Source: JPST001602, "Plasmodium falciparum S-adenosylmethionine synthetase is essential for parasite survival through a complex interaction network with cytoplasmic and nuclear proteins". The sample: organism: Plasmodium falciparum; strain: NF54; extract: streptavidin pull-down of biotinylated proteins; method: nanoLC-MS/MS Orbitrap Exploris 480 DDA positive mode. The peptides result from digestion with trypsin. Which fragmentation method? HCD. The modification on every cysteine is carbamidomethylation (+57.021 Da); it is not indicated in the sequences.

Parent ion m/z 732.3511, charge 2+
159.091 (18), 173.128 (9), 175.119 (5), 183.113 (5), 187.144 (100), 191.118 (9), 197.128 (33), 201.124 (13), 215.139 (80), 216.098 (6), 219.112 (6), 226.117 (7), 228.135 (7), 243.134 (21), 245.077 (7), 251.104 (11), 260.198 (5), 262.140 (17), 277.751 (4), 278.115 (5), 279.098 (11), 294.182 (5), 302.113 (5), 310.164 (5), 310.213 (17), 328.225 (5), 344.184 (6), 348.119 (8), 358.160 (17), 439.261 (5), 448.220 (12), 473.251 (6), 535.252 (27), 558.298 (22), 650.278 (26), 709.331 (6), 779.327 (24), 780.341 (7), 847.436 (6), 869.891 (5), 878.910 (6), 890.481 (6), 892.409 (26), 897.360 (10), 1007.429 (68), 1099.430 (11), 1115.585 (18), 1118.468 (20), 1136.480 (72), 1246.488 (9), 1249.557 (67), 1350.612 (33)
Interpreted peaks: 262.140 [y2 +DK]; 448.220 [y3 +W]; 535.252 [y4 +S]; 650.278 [y5 +D]; 779.327 [y6 +E]; 892.409 [y7 +L]; 1007.429 [y8 +D]; 1136.480 [y9 +E]; 1249.557 [y10 +L]; 1350.612 [y11 +T]; 215.139 [b2 +IT]; 328.225 [b3 +L]; 1118.468 [y9-H2O]; 197.128 [b2-H2O]; 310.213 [b3-H2O]; 439.261 [b4-H2O]; 187.144 [a2]; 243.134 [int(LE)]; 245.077 [int(ED)]; 302.113 [int(WD)]; 344.184 [int(TLE)]; 358.160 [int(LED)]; 159.091 [W immonium]
Hits:
#1 ITLEDLEDSWDK (prob. 99%)
Bonds covered: 10 of 11
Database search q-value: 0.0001